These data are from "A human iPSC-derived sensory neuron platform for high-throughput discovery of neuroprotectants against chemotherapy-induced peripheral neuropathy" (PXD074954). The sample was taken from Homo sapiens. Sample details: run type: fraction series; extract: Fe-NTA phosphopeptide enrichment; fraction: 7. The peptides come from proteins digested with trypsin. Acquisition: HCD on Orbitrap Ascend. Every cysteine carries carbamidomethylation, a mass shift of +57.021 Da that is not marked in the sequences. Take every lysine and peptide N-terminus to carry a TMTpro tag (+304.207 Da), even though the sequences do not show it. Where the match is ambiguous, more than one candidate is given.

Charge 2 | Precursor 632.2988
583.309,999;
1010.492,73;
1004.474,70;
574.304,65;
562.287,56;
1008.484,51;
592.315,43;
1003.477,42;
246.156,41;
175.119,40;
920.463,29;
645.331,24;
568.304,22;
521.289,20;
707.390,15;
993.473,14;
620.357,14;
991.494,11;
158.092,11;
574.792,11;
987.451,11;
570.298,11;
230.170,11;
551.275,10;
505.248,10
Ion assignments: 175.119 = y1, 246.156 = y2, 521.289 = b2, 620.357 = b3, 707.390 = b4, 158.092 = y1-NH3, 645.331 = y7-H3PO4, 920.463 = b7-H3PO4, 991.494 = b8-H3PO4, 583.309 = parent-H3PO4++
Likeliest peptide: SEVSS[Phospho]GSAR 85%; else SEVSSGS[Phospho]AR 10%
Modifications: phosphorylation on S5; Calculated monoisotopic mass: 1262.5829 Da; Precursor mass error: +0.2 ppm; Cleavages seen: 5 of 8; Neutral mass: 1262.583 Da; Stretches of unproven order: S1-E2, S5-S7